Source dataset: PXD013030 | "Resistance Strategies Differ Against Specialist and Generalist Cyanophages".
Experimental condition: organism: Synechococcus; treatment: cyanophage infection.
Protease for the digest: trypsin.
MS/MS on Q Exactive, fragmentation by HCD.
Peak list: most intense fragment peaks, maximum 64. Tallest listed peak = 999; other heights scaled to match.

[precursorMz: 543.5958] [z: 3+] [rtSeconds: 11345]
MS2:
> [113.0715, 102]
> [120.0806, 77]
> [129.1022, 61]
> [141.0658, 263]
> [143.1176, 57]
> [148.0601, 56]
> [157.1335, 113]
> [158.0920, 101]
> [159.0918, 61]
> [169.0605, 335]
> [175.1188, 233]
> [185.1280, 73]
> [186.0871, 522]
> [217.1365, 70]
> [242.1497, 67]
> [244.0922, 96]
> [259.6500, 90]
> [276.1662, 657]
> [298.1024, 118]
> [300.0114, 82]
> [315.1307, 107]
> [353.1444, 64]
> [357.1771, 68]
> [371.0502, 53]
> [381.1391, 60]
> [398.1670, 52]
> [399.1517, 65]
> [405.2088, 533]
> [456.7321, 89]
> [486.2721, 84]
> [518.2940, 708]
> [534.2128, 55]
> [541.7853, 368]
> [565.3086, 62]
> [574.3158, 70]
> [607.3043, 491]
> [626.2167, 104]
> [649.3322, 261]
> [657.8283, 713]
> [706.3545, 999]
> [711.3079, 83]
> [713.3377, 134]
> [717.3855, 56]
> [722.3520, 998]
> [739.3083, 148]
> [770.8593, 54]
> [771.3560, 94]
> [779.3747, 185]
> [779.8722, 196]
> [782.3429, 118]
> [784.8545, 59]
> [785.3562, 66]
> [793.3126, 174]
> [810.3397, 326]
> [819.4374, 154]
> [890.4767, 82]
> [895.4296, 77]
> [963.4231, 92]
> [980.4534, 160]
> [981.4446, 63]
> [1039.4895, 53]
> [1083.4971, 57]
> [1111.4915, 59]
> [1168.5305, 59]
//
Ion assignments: no ion series assigned
Possible peptides: no reliable match